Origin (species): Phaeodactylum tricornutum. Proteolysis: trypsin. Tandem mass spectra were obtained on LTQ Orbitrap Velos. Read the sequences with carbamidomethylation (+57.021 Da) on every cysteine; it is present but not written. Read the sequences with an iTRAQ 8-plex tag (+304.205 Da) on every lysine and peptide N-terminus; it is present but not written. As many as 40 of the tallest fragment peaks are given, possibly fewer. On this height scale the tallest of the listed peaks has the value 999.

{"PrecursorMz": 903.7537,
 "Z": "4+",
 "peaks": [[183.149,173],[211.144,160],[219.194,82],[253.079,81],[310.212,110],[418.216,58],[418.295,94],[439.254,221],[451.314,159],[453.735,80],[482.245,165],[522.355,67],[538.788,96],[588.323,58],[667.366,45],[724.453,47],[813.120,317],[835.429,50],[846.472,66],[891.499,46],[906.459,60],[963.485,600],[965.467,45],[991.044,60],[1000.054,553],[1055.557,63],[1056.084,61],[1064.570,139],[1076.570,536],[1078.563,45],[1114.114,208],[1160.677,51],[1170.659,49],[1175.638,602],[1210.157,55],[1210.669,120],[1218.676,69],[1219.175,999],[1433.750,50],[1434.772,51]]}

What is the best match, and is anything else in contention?
ICQEAGLVPIVEPEILIDGTHDLATTAK
Confidence: 0.99

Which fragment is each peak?
451.31 = y1+ | 522.36 = y2+ | 724.45 = y4+ | 1433.75 = y11+ | 1000.05 = y16++ | 1064.57 = y17++ | 1114.11 = y18++ | 1170.66 = y19++ | 1219.18 = y20++ | 813.12 = y20+++ | 418.30 = b1+ | 835.43 = b4+ | 906.46 = b5+ | 963.49 = b6+ | 1076.57 = b7+ | 1175.64 = b8+ | 991.04 = y16-H2O++ | 1055.56 = y17-H2O++ | 1210.16 = y20-H2O++ | 1210.67 = y20-NH3++ | 183.15 = internal-PI-CO | 211.14 = internal-PI | 310.21 = internal-LVP | 439.25 = internal-PIVE

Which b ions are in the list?
b1, b4, b5, b6, b7 and b8.

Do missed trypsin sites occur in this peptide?
Zero.